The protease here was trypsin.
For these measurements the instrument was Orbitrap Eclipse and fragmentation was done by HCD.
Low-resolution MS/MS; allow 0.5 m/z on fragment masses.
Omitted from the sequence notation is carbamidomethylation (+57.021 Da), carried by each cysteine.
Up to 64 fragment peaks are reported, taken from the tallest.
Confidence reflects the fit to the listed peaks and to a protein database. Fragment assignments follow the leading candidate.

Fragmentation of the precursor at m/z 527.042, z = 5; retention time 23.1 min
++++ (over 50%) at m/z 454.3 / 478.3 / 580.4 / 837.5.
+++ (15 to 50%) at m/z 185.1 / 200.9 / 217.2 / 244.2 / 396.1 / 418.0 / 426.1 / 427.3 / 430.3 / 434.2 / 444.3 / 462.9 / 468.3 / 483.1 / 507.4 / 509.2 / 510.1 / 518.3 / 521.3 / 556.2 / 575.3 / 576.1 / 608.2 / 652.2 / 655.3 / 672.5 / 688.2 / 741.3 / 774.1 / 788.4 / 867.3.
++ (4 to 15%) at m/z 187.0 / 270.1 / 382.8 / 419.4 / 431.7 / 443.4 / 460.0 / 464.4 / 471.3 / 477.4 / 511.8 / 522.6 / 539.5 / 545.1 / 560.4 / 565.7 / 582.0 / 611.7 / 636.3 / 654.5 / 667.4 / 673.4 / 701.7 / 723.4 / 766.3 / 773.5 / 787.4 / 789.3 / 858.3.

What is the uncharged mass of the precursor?
2630.174 Da, which is the difference m/z − 1.00728 multiplied by 5.

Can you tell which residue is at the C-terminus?
Arginine (R).

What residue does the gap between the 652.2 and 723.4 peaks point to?
Between the peaks lies a gap of 71.2, matching alanine (A), for which the residue mass is 71.0.

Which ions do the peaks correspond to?
y3 = 426.1, y5 = 652.2, y6 = 723.4, b2 = 185.1, b10++ = 608.2, y4-H2O = 521.3

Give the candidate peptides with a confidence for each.
IAEPCSCVHCHTTHSMALIHNR - very high

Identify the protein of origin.
DNA replication licensing factor MCM4 (Mcm4, P49717), residues 321 to 342.

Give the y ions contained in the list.
y3, y5 and y6.